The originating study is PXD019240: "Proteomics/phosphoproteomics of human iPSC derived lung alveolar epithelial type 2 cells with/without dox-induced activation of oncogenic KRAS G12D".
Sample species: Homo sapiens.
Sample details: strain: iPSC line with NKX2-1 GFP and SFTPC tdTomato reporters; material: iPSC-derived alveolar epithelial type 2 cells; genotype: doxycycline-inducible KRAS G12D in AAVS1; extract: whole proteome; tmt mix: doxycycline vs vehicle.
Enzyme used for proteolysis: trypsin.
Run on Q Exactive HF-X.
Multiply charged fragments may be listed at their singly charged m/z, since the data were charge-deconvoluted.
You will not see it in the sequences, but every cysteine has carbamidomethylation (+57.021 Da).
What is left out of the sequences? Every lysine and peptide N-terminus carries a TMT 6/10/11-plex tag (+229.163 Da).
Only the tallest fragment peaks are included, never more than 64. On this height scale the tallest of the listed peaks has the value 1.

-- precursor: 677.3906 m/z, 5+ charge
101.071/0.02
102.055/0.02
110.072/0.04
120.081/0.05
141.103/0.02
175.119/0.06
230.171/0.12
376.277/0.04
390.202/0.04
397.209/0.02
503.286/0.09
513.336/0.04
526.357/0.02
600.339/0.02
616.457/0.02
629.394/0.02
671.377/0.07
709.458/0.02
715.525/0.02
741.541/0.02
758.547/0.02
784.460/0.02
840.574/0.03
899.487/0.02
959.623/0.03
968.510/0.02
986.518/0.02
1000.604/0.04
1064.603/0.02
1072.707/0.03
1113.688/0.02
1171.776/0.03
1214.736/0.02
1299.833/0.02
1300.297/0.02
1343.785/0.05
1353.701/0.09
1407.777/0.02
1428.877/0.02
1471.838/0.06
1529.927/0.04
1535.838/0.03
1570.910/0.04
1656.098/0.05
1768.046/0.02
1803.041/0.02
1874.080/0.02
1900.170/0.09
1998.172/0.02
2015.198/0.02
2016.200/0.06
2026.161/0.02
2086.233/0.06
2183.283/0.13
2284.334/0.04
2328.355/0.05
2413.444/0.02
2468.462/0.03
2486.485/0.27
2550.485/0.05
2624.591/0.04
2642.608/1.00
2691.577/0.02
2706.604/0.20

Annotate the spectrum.
- 2183.283: y15
- 230.171: cleaved tag
- 1900.170: y12
- 503.286: b2
- 671.377: b4
- 175.119: y1
- 2086.233: y14
- 1656.098: y10
- 390.202: b1
- 2284.334: y16
- 899.487: b6
- 600.339: b3
- 968.510: b7-H2O
- 1998.172: y13-NH3
- 784.460: b5
- 986.518: b7
- 758.547: y4
- 101.071: imm. Q
- 102.055: imm. E
- 397.209: internal-PALD
- 2015.198: y13

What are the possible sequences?
CIPALDSLTPAN(deam)EDQKIGIEIIKR 0.98

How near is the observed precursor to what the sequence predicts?
theoretical_mz=677.3903; error=+0.5 ppm.

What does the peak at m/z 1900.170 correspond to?
m/z 1900.170 is identified as y12, representing the last 12 residues (EDQKIGIEIIKR), charge 1+.